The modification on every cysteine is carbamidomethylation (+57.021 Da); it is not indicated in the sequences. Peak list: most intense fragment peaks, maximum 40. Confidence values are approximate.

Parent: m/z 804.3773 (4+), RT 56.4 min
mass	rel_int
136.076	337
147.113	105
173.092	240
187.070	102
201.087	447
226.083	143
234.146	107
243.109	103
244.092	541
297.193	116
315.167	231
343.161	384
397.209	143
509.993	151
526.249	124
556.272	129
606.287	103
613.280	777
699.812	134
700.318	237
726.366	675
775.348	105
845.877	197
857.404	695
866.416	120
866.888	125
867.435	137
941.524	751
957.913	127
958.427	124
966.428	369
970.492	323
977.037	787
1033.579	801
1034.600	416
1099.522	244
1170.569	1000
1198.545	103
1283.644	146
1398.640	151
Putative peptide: AENETGNMAIHMVYQNQIAELMLSEYSK
Confidence in the match: probable, 90%
Could also be: -
Theoretical neutral mass: 3213.4781 Da | Source protein: Rho GTPase-activating protein 15 (ARHGAP15, Q53QZ3) | Species: Homo sapiens | Measured neutral mass: 3213.480 Da | Residues whose order the peaks leave open: A1-E2, N3-V13, Y14-Q17
Fragment matches:
m/z 147.113: y(1)
m/z 234.146: y(2)
m/z 397.209: y(3)
m/z 526.249: y(4)
m/z 613.280: y(5)
m/z 726.366: y(6)
m/z 857.404: y(7)
m/z 970.492: y(8)
m/z 1099.522: y(9)
m/z 1170.569: y(10)
m/z 1283.644: y(11)
m/z 201.087: b(2)
m/z 699.812: b(13)^2
m/z 966.428: b(17)^2
m/z 957.913: b(17)-NH3^2
m/z 173.092: a(2)
m/z 226.083: int EN-H2O
m/z 243.109: int QN
m/z 244.092: int EN
m/z 136.076: imm(Y)

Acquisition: This one is from Homo sapiens. Enzyme used for proteolysis: trypsin. Ions fragmented via HCD.